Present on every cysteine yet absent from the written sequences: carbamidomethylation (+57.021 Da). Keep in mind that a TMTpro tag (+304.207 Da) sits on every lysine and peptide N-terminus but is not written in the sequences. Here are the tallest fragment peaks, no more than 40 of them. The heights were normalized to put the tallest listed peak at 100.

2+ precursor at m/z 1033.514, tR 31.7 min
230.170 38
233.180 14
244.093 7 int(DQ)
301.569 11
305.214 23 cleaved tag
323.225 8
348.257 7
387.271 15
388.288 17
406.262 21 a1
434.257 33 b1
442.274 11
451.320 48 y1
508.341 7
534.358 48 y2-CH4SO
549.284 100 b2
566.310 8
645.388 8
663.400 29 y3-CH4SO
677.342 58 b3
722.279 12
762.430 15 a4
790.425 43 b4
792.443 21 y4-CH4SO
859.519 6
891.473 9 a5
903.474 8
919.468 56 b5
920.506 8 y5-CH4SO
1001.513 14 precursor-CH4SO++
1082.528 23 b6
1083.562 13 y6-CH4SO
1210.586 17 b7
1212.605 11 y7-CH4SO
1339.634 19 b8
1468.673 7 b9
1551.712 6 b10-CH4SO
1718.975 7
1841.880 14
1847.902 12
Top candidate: EDQLEYQEEM[Oxidation]K 99%
Cleavages seen: 10 of 10 | Protein: Dedicator of cytokinesis protein 9 (Dock9, Q63603) | Location: 609-619

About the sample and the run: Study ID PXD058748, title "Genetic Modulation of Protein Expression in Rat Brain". The specimen is from Rattus norvegicus. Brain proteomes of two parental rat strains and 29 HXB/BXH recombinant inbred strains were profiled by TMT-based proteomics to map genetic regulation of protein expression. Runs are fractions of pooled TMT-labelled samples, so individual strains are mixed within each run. Conditions of this sample: material: whole brain. The peptides come from proteins digested with trypsin. Precursors were fragmented using HCD; instrument: Orbitrap Fusion.